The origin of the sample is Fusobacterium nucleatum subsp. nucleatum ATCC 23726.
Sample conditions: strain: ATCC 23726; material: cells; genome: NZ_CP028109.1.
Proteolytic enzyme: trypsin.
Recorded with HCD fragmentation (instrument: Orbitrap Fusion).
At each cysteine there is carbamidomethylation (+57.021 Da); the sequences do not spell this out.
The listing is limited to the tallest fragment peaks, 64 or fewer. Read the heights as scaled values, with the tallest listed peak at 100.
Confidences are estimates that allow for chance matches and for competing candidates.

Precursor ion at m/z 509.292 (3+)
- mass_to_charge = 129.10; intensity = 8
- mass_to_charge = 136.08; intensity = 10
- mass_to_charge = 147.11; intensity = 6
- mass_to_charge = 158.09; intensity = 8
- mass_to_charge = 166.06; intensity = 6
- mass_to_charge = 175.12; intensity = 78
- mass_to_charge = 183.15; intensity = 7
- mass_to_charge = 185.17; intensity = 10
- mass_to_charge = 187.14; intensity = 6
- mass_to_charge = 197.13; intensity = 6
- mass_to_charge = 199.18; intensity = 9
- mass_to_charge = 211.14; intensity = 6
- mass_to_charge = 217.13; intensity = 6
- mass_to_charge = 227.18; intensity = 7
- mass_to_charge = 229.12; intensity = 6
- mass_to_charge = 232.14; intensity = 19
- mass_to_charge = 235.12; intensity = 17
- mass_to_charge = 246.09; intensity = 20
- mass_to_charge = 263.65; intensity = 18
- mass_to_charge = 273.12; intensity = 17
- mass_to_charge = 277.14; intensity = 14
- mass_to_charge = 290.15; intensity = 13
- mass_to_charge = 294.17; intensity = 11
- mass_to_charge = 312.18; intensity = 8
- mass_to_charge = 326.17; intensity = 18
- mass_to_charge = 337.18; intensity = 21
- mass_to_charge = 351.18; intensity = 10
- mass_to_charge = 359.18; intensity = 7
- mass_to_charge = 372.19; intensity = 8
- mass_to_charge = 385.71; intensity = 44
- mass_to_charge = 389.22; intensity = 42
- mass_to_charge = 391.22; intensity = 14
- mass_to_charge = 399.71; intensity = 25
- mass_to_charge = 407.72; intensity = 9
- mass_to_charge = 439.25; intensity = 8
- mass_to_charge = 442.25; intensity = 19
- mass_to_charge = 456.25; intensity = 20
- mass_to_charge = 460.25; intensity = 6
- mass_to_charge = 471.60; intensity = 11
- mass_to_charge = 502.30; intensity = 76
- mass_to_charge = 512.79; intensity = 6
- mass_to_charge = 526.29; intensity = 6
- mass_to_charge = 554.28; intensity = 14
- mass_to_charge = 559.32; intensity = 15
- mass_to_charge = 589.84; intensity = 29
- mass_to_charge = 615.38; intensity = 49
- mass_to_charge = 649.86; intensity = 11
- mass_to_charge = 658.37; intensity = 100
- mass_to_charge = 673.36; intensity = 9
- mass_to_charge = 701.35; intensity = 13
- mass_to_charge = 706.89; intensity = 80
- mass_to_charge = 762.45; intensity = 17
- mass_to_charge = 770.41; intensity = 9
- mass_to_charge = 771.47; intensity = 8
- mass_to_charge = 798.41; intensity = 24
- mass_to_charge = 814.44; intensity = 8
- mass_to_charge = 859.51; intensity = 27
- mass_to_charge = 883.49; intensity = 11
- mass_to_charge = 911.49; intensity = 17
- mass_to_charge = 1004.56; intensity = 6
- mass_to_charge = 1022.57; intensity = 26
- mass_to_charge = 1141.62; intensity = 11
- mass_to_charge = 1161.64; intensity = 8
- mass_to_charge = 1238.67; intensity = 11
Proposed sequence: IPHRYPFLLVDR
Confidence: confident, 99%
Could also be: none close
Mods: none
Elemental formula: C73H112N20O16
Theoretical neutral mass: 1524.8565 Da
Intensity explained: 67%
Cleavages seen: 11 of 11
Protein match: 3-hydroxyacyl-[acyl-carrier-protein] dehydratase FabZ (fabZ, Q8R690)
Species: Fusobacterium nucleatum
Fragment assignments:
- y10++, 658.37
- y11++, 706.89
- y1, 175.12
- y4, 502.30
- y5, 615.38
- y3, 389.22
- y9++, 589.84
- y7, 859.51
- y8, 1022.57
- int. PHRYPF, 798.41
- b7++, 456.25
- b7, 911.49
- y2-NH3, 273.12
- int. PH, 235.12
- y6, 762.45
- int. PHR, 391.22
- int. PHRY, 554.28
- y2, 290.15
- y10-NH3++, 649.86
- a7, 883.49
- y11+++, 471.60
- int. HR, 294.17
- imm. Y, 136.08
- int. LL-CO, 199.18
- y3-NH3, 372.19
- y1-NH3, 158.09
- y9-NH3, 1161.64
- y10+++, 439.25
- a2, 183.15
- int. LL, 227.18
- b2, 211.14
- y8-H2O, 1004.56
- b8++, 512.79